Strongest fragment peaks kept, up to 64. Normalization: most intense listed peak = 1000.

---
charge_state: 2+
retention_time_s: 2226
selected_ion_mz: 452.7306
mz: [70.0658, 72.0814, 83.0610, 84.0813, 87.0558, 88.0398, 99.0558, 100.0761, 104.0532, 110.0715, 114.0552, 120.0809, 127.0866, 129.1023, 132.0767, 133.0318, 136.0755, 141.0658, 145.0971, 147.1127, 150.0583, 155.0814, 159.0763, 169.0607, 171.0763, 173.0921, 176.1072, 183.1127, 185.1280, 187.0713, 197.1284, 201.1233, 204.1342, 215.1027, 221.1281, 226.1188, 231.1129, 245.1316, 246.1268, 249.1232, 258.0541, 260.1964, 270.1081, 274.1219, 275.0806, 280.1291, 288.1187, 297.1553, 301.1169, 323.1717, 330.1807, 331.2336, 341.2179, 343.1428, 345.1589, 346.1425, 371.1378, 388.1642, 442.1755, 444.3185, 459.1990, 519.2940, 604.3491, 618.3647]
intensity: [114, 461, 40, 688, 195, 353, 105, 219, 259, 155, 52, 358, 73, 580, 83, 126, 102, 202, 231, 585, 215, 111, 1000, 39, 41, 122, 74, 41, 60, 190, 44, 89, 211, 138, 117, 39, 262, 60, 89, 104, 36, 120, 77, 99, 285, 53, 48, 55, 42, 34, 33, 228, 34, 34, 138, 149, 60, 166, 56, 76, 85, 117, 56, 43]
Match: DANC(cam)IAIK
Match probability: 0.99
Modified residues: carbamidomethylation on C4; Chemical formula: C37H65N11O13S; Monoisotopic mass: 903.4484 Da; Intensity explained: 45%; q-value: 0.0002; Source protein: Elongation factor 2 (EFT1, P32324); Order not fixed by the main ion series: D1-A2
Ion assignments: 84.0813 (K-NH3 immonium); 87.0558 (N immonium); 88.0398 (a1); 129.1023 (y1-H2O); 147.1127 (y1); 159.0763 (a2); 169.0607 (b2-H2O); 187.0713 (b2); 260.1964 (y2); 301.1169 (b3); 331.2336 (y3); 345.1589 (int C(cam)IA); 388.1642 (int NC(cam)I); 444.3185 (y4); 459.1990 (int ANC(cam)I); 604.3491 (y5)

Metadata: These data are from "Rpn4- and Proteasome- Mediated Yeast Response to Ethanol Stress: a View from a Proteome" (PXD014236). The sample was taken from Saccharomyces cerevisiae. Cells lysed by sonication in ProteaseMAX, reduced, alkylated, trypsin digested, desalted on Oasis HLB. Nano LC C18 (120 min gradient) on Q Exactive HF, DDA top 15. Recorded for this sample: medium: YPD. Proteins were subjected to digestion with trypsin. Instrument | Q Exactive HF.